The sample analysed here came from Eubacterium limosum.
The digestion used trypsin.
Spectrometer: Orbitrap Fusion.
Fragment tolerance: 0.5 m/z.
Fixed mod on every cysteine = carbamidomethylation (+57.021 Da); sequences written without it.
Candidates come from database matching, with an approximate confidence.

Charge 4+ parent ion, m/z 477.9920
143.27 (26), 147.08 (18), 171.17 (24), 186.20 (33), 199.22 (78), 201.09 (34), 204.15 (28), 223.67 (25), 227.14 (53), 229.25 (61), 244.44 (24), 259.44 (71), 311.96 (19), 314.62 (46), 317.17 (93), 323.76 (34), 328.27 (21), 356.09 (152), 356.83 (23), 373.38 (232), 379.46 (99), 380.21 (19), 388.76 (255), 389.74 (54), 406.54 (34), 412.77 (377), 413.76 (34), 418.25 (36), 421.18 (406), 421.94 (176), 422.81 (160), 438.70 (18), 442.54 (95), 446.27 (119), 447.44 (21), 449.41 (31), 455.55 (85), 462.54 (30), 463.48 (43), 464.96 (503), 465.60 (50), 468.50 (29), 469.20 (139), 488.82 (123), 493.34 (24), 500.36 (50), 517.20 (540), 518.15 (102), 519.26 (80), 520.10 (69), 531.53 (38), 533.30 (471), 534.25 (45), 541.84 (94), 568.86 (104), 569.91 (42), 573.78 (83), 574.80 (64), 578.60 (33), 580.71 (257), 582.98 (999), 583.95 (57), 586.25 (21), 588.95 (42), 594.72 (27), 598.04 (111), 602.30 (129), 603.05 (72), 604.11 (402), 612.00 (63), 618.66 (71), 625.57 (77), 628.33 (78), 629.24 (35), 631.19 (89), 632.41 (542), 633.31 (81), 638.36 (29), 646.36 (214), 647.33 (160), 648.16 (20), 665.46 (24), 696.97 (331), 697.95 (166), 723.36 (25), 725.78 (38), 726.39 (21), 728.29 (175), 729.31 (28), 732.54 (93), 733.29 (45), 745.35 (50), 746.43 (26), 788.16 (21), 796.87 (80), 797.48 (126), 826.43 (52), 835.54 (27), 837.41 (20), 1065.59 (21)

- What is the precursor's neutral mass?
  Neutral mass: 1907.939 Da; formula: (m/z − 1.00728) × 4.

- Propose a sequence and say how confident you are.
  VADYAHDHGVVVEAELGK, 0.99

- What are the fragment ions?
  147.08 (y1+) | 204.15 (y2+) | 317.17 (y3+) | 446.27 (y4+) | 517.20 (y5+) | 646.36 (y6+) | 745.35 (y7+) | 373.38 (y7++) | 604.11 (y17+++) | 171.17 (b2+) | 455.55 (b8++) | 1065.59 (b10+) | 533.30 (b10++) | 356.09 (b10+++) | 582.98 (b11++) | 632.41 (b12++) | 696.97 (b13++) | 464.96 (b13+++) | 732.54 (b14++) | 488.82 (b14+++) | 628.33 (y6-H2O+) | 826.43 (y8-H2O+) | 573.78 (b11-H2O++) | 447.44 (y4+ isotope) | 518.15 (y5+ isotope) | 629.24 (y6-H2O+ isotope) | 746.43 (y7+ isotope)

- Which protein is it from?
  Class II fructose-1,6-bisphosphate aldolase (fba, A0ABT5ULD7), residues 120 to 137 (other genes whose proteins hold it: 1).

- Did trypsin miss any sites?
  There are none.

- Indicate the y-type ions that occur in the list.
  y1, y2, y3, y4, y5, y6, y7 and y17.

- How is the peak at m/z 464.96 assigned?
  m/z: 464.96 | Ion: b13+++ | Description: the first 13 residues (VADYAHDHGVVVE), charge 3+